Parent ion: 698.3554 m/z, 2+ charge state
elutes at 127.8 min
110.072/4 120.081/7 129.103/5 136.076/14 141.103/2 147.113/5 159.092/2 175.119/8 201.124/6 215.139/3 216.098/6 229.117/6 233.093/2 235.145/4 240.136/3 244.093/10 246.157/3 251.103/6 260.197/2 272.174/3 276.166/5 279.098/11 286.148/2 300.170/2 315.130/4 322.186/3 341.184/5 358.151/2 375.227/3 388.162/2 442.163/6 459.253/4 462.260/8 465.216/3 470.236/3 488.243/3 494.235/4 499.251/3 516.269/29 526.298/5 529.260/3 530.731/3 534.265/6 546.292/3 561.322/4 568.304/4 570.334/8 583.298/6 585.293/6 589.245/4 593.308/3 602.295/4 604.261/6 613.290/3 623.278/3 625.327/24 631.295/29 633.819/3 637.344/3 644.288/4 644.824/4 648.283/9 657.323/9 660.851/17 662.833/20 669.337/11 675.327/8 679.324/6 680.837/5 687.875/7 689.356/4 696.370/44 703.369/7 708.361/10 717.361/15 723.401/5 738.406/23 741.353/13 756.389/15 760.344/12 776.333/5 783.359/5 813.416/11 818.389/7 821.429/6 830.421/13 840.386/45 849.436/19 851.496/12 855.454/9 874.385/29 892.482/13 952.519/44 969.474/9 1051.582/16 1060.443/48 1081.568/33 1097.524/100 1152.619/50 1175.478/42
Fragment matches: [(147.113, "y1"), (375.227, "y3"), (462.260, "y4"), (625.327, "y5"), (738.406, "y6"), (851.496, "y7"), (952.519, "y8"), (1081.568, "y9"), (1152.619, "y10"), (244.093, "b2"), (315.130, "b3"), (129.103, "y1-H2O"), (568.304, "y10-NH3²⁺"), (216.098, "a2"), (689.356, "parent-H2O²⁺"), (136.076, "imm(Y)")]
Leading candidate: NEAETLIYSVEK
How sure: very strong
Modifications: none
Precursor mass error: +2.4 ppm
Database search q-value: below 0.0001
Precursor neutral mass: 1394.696 Da
Residues whose order the peaks leave open: N1-E2, V10-E11

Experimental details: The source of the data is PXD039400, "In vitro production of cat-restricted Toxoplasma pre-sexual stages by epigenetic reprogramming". The study's record names Homo sapiens and Toxoplasma gondii RH. The sample: strain: RH AP2XII-1 mAID / AP2XI-2 mAID; material: infected human foreskin fibroblast cells; genotype: AP2XII-1 and AP2XI-2 conditional double knockdown (auxin-inducible degron); treatment: indole-3-acetic acid (AP2 depletion); time: 48 h; medium: DMEM with 10% fetal bovine serum. Protein digestion was performed with trypsin. Spectra were acquired on Q Exactive HF.